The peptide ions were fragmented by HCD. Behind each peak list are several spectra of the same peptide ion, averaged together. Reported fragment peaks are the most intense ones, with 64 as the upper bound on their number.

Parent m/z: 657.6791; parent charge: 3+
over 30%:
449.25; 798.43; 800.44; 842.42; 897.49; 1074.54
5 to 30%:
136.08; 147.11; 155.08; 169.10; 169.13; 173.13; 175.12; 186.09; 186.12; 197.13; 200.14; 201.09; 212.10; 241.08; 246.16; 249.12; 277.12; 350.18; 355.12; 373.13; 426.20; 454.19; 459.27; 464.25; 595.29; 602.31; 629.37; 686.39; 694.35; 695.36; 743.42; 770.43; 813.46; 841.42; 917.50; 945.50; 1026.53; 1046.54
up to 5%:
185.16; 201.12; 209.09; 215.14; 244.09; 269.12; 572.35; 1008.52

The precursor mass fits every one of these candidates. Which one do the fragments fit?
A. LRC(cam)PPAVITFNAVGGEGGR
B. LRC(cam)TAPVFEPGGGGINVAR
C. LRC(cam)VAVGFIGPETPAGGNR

Pick B, LRC(cam)TAPVFEPGGGGINVAR. Matches among the b and y ions: 2 for A, 16 for B and 2 for C.

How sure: secure, 99%
Fragment annotation: 175.12 y1, 246.16 y2, 459.27 y4, 572.35 y5, 629.37 y6, 686.39 y7, 743.42 y8, 800.44 y9, 897.49 y10, 449.25 y10++, 1026.53 y11, 602.31 b5, 350.18 b6++, 798.43 b7, 945.50 b8, 1074.54 b9, 1008.52 y11-H2O, 464.25 b8-H2O++, 770.43 a7, 917.50 a8, 1046.54 a9, 155.08 internal PG, 169.10 internal AP, 169.13 internal PV-CO, 197.13 internal PV, 212.10 internal PGG, 249.12 internal FE-CO, 269.12 internal PGGG, 277.12 internal FE